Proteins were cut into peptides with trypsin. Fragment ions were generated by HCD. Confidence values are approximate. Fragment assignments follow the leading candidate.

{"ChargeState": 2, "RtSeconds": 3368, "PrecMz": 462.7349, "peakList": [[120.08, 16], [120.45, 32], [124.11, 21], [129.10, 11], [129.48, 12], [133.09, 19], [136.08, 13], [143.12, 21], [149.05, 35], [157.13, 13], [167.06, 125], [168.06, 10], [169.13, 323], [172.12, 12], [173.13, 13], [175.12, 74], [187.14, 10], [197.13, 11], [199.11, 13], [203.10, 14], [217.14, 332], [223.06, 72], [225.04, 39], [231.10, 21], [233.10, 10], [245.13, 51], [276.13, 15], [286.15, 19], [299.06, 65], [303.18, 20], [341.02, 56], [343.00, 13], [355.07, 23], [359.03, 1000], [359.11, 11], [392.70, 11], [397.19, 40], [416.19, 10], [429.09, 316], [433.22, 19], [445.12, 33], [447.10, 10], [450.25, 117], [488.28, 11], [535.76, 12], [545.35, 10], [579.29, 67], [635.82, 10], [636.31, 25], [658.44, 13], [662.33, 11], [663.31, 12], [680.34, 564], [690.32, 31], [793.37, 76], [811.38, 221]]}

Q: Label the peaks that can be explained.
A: imm. F at 120.08; y1 at 175.12; a2 at 217.14; b2 at 245.13; y2-17 at 286.15; y2 at 303.18; y6-18^2 at 397.19; y3-17 at 433.22; y3 at 450.25; y4 at 579.29; y5-18 at 662.33; y5-17 at 663.31; y5 at 680.34; y6-18 at 793.37; y6 at 811.38

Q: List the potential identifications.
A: {"IMTEFQR": 0.99}

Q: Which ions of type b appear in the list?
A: b2.